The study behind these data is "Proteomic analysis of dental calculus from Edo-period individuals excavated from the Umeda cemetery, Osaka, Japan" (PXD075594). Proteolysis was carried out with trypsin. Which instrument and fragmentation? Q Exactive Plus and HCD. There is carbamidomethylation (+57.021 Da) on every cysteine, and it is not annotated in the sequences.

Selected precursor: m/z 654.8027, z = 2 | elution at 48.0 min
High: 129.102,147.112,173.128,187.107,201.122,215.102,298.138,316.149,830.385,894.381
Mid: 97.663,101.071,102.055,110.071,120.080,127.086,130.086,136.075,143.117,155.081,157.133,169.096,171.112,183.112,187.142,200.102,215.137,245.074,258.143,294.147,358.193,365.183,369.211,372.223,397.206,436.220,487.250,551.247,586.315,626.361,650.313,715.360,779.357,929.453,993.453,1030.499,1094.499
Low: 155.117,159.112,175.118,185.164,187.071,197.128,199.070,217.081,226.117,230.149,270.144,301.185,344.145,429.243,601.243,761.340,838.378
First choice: N(+0.98)VTVDEVN(+0.98)AAM(+15.99)K
P(correct): 98%
Mods: deamidation on N1, deamidation on N8 and oxidation on M11
Chemical formula: C53H89N13O23S
Precursor mass error: -0.5 ppm
Share of listed intensity explained: 80%
Cleavages seen: 10 of 11
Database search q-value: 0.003
Marked peaks: 102.055 [imm. E], 129.102 [y1-18], 130.086 [y1-17], 147.112 [y1], 173.128 [VT-28 internal], 183.112 [VT-18 internal], 187.071 [N(+0.98)A internal], 187.107 [a2], 201.122 [VT internal], 215.102 [b2], 217.081 [DE-28 internal], 230.149 [y2-64], 245.074 [DE internal], 294.147 [y2], 298.138 [b3-18], 301.185 [y3-64], 316.149 [b3], 344.145 [VDE internal], 365.183 [y3], 372.223 [y4-64], 397.206 [b4-18], 436.220 [y4], 487.250 [y5-64], 551.247 [y5], 586.315 [y6-64], 650.313 [y6], 715.360 [y7-64], 761.340 [y7-18], 779.357 [y7], 830.385 [y8-64], 894.381 [y8], 929.453 [y9-64], 993.453 [y9], 1030.499 [y10-64], 1094.499 [y10]